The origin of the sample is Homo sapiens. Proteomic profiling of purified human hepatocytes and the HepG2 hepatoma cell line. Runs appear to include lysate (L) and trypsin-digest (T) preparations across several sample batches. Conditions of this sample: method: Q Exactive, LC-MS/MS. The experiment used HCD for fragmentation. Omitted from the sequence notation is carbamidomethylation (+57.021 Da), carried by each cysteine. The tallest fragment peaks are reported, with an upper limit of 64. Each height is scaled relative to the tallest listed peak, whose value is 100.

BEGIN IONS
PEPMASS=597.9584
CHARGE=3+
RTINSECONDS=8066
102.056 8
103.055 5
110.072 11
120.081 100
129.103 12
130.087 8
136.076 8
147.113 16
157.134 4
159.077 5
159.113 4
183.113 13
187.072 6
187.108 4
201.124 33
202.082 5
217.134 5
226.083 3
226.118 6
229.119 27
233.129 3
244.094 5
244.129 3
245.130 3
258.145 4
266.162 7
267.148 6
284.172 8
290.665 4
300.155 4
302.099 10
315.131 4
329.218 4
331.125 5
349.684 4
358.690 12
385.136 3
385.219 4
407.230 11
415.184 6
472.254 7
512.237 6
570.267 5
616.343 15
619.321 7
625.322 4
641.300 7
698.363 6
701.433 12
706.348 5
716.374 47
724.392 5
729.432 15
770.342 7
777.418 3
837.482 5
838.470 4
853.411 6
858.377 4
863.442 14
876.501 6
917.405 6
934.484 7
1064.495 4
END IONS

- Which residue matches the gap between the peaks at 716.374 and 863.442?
  A residue mass of 147.068, that of phenylalanine (F), matches the observed gap of 147.068.

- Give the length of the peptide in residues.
  Residues: 16.

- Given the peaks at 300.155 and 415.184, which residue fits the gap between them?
  The step is 115.029; aspartate (D) has residue mass 115.027 and matches it.

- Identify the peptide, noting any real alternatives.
  LDADLSNEAFPFSTHK
Certainty: near certain
Next best: none close

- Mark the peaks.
  120.081 immonium F | 716.374 y6 | 201.124 a2 | 229.119 b2 | 147.113 y1 | 863.442 y7 | 129.103 y1-H2O | 358.690 y6++ | 110.072 immonium H | 302.099 internal DAD | 130.087 y1-NH3 | 102.056 immonium E | 284.172 y2 | 619.321 y5 | 934.484 y8 | 472.254 y4 | 266.162 y2-H2O | 415.184 b4 | 698.363 y6-H2O | 187.072 internal DA | 267.148 y2-NH3 | 570.267 internal PFSTH | 217.134 internal FP-CO | 244.094 internal NE | 331.125 internal SNE | 202.082 internal SN | 159.077 internal DA-CO | 315.131 internal NEA | 385.219 y3 | 300.155 b3 | 349.684 y6-H2O++ | 245.130 internal FP | 226.083 internal NE-H2O

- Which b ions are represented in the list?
  b2, b3 and b4.

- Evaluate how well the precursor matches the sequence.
  Compared with the calculated m/z (597.9565), the error amounts to +3.3 ppm.

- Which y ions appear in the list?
  y1, y2, y3, y4, y5, y6, y7 and y8.